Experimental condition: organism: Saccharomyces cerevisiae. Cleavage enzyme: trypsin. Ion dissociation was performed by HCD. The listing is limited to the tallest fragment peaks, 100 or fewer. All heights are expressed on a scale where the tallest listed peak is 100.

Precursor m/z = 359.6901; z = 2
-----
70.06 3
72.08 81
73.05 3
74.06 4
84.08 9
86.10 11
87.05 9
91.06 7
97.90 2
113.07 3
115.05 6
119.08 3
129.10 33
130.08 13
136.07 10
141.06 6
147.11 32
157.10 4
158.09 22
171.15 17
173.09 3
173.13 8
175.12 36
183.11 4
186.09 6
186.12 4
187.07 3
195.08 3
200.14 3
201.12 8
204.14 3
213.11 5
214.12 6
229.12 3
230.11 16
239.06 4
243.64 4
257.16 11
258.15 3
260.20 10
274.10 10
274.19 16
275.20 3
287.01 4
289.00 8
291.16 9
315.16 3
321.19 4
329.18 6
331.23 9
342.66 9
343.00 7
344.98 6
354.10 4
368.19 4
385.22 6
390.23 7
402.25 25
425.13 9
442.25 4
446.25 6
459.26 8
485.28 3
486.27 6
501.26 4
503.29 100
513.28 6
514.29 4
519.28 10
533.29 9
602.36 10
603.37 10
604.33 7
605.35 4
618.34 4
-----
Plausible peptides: {"NASDALK": 0.99}
Modifications: none
Molecular formula: C29H51N9O12
Calculated mass: 717.3657 Da
Intensity explained: 23%
Bonds covered: 6 of 6
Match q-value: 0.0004
Neutral mass: 717.366 Da
Peak labels:
  84.08 imm K-NH3
  86.10 imm L/I
  87.05 a1+
  129.10 y1-H2O+
  130.08 y1-NH3+
  147.11 y1+
  158.09 a2+
  186.09 b2+
  260.20 y2+
  331.23 y3+
  446.25 y4+
  533.29 y5+
  604.33 y6+